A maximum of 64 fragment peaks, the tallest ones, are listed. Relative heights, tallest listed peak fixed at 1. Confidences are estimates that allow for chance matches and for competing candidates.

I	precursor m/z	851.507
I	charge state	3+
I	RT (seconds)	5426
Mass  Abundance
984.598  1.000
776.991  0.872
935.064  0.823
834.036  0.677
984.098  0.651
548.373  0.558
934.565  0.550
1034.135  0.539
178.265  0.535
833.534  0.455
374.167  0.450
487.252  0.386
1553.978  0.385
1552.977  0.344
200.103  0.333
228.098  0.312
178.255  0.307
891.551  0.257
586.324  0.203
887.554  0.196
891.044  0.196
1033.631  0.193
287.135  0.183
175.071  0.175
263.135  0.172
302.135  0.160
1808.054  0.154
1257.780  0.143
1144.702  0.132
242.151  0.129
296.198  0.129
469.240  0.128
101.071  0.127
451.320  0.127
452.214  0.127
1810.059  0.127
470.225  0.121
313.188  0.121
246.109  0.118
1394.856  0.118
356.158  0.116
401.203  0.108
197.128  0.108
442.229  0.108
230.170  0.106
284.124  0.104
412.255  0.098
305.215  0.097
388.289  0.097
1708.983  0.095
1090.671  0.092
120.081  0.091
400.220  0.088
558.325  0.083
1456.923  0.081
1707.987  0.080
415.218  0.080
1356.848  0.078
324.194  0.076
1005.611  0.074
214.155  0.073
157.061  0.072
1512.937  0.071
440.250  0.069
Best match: SSAQLVVSDIPVVLTRPLEPK[TMTpro] (prob. 0.99)
Mods: a TMTpro tag on K21; Formula: C109[13C]7H199N27[15N]2O34; Calculated mass: 2551.4910 Da; Explained intensity: 79%; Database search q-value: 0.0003; Residues whose order the peaks leave open: P11-V12, T15-R16, P17-E19
Annotated peaks:
101.071 immonium Q
157.061 b2-H2O
175.071 b2
197.128 int(PV)
200.103 int(AQ)
214.155 int(QL-CO)
228.098 b3-H2O
242.151 int(QL)
246.109 b3
284.124 int(VSD-H2O)
287.135 int(SAQ)
296.198 int(PVV)
302.135 int(VSD)
305.215 whole tag
313.188 int(AQL)
356.158 b4-H2O
374.167 b4
400.220 int(SAQL)
401.203 int(VVSD)
412.255 int(AQLV)
415.218 int(VSDI)
451.320 y1
469.240 b5-H2O
470.225 b5-NH3
487.252 b5
548.373 y2
558.325 a6
586.324 b6
776.991 y11^2
833.534 y12^2
834.036 y12^2 isotope
887.554 y5
891.044 y13^2
891.551 y13^2 isotope
934.565 y14^2
935.064 y14^2 isotope
984.098 y15^2
984.598 y15^2 isotope
1033.631 y16^2
1144.702 y7
1257.780 y8
1356.848 y9
1552.977 y11
1553.978 y11 isotope

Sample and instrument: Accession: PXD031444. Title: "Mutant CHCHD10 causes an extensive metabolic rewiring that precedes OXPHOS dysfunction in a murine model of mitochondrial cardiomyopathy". Sample from Mus musculus. The sample: material: heart. Proteolysis: trypsin. These are HCD spectra acquired on Orbitrap Fusion Lumos.